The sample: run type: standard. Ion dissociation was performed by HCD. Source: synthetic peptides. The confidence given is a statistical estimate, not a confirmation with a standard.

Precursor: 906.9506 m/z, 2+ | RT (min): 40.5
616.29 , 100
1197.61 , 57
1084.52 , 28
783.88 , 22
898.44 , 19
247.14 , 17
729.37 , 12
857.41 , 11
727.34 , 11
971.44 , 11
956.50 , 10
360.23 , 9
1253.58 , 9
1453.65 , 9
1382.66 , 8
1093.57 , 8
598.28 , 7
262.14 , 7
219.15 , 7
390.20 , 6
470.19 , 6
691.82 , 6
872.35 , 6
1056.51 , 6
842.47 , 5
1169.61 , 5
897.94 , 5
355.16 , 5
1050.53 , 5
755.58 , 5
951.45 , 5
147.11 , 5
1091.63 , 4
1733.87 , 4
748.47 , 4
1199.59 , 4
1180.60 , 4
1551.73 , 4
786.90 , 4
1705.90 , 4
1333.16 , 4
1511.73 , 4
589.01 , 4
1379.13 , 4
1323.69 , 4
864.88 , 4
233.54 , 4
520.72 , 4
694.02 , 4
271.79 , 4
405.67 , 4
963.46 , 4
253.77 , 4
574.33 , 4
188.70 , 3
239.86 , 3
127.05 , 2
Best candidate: VFLAEC[Carbamidomethyl]HNLLPEQDK
P(correct): 99%
Not ruled out: n/a
Modified residues: carbamidomethylation on C6
Molecular formula: C80H125N21O25S
Matched intensity: 78%
Residues whose order the peaks leave open: V1-F2, P11-E12
Assigned peaks: y1 147.11; y2 262.14; y3 390.20; y5 616.29; y6 729.37; y7 842.47; y8 956.50; y9 1093.57; y10 1253.58; y11 1382.66; y11 2+ 691.82; y12 1453.65; y12 2+ 727.34; y13 2+ 783.88; b2 247.14; b3 360.23; b7 857.41; b8 971.44; b9 1084.52; b10 1197.61; y5-H2O 598.28; b10-NH3 1180.60; a2 219.15; a10 1169.61; precursor-H2O 2+ 897.94; precursor-NH3 2+ 898.44; int(PEQ) 355.16; int(PEQD) 470.19